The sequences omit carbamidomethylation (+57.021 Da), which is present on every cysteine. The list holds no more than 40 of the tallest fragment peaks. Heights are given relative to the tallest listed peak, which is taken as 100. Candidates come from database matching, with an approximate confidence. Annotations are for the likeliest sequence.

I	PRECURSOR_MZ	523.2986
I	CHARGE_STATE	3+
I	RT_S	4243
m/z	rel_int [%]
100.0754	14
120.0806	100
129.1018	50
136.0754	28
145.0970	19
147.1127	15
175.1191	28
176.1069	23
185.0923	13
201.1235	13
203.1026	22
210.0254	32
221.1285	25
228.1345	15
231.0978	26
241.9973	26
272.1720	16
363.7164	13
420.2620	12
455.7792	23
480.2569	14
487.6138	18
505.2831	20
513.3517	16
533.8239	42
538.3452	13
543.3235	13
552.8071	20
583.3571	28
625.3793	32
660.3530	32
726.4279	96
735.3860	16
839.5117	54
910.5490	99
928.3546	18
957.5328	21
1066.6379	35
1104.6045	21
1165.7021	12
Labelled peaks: 175.1191 -> y1, 538.3452 -> y4, 625.3793 -> y5, 726.4279 -> y6, 363.7164 -> y6++, 839.5117 -> y7, 420.2620 -> y7++, 910.5490 -> y8, 455.7792 -> y8++, 1066.6379 -> y10, 533.8239 -> y10++, 1165.7021 -> y11, 583.3571 -> y11++, 145.0970 -> a2, 185.0923 -> internal TT-H2O, 203.1026 -> internal TT, 228.1345 -> internal GVA, 231.0978 -> internal TE
Ranking:
1. ATTEVGVAITSHLLR, 0.99
Modified residues: none; Elemental formula: C68H118N20O22; Precursor error: +0.6 ppm; Source protein: Inactive ATP-dependent zinc metalloprotease FTSHI 1 (KIW84_070709, A0A9D4VH19); Organism: Pisum sativum; Residues whose order the peaks leave open: A1-E4, G6-V7, H12-L14

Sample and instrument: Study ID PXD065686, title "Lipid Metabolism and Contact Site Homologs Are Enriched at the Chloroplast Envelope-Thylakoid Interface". Sample organism: Lathyrus oleraceus. Proteins were subjected to digestion with trypsin. Measured on Orbitrap Eclipse.